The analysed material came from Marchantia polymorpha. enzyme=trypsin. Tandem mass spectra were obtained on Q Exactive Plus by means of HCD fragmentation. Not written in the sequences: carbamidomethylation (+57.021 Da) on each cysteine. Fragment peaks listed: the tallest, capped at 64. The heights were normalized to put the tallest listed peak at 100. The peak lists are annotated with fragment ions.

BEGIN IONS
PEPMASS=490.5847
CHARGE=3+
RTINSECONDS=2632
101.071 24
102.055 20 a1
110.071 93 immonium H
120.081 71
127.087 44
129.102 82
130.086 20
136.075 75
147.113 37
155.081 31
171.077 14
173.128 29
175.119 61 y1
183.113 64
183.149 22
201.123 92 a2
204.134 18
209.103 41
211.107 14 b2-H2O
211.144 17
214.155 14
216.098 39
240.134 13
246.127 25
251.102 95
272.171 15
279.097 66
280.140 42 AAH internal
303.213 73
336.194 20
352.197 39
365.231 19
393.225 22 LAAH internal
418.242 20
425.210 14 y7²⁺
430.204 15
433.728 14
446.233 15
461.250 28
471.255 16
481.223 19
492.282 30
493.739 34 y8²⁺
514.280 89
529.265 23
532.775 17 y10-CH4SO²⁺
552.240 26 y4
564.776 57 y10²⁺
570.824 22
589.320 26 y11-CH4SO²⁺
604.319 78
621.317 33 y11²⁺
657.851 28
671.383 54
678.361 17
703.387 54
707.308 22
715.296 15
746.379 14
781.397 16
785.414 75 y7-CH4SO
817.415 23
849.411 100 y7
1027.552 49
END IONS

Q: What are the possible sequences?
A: {"EVLAAHPSITEM[Oxidation]R": "near certain, 99%"}

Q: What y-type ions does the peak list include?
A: y1, y4, y7, y8, y10 and y11.